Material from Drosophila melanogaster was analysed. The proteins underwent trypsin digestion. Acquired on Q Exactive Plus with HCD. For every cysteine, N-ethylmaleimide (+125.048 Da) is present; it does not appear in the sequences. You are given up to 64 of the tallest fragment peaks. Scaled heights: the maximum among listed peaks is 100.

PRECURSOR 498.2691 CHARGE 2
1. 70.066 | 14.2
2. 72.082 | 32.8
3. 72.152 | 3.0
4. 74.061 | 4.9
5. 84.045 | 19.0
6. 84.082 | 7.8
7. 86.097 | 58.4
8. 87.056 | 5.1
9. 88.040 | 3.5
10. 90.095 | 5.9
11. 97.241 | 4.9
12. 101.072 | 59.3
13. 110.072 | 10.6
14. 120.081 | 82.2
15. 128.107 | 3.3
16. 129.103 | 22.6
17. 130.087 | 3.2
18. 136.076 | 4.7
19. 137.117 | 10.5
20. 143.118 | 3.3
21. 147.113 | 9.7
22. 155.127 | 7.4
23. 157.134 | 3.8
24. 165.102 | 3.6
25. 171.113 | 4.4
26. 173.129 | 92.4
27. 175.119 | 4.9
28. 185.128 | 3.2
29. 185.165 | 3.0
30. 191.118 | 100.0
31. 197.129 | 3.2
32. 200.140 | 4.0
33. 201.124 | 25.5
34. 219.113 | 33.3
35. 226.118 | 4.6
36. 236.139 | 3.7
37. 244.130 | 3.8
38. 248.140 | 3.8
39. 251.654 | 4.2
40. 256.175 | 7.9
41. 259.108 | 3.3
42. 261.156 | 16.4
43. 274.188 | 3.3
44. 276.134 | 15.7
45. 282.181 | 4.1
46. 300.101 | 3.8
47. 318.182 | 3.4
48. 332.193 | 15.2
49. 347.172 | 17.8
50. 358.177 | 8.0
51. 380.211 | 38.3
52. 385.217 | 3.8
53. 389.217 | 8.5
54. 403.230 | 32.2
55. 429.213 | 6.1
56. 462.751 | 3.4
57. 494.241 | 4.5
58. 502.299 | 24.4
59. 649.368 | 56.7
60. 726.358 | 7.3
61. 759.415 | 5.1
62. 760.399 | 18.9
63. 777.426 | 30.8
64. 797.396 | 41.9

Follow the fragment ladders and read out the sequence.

The precursor sits at m/z 498.2691 with charge 2+, so the neutral mass is 994.524 Da.

Reading from the C-terminal end, the y series starts at water plus a proton (19.018):
y1 147.113: +128.095 = K
y2 261.156: +114.043 = N
y3 332.193: +71.037 = A
y4 403.230: +71.037 = A
y5 502.299: +99.069 = V
y6 649.368: +147.069 = F
y7 777.426: +128.058 = Q
From the final y ion to the whole peptide (MH+): 218.10 = a gap that may be A + F (this step gives no order)

b series, reading in from the N-terminus, initial value a proton (1.007):
b2 219.113: +218.106 = a gap that may be A + F (this step gives no order)
b3 347.172: +128.059 = Q
b4 494.241: +147.069 = F

The steps fix <218.106>QFVAANK, where a mass stands for residues that they leave open.

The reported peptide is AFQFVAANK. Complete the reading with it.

- AF: calculated 218.106, observed 218.106
Its calculated mass is 994.524 Da, and the precursor gives 994.524.

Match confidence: 0.99
Identified fragments: 72.08 imm. V | 84.05 imm. Q-NH3 | 84.08 imm. K-NH3 | 87.06 imm. N | 101.07 imm. Q | 120.08 imm. F | 129.10 y1-H2O | 130.09 y1-NH3 | 143.12 VA-CO internal | 147.11 y1 | 171.11 VA internal | 191.12 a2 | 219.11 b2 | 244.13 y2-NH3 | 248.14 FQ-CO internal | 251.65 y5(2+) | 261.16 y2 | 276.13 FQ internal | 318.18 FVA internal | 332.19 y3 | 347.17 b3 | 385.22 y4-H2O | 389.22 y7(2+) | 403.23 y4 | 462.75 y8(2+) | 494.24 b4 | 502.30 y5 | 649.37 y6 | 760.40 y7-NH3 | 777.43 y7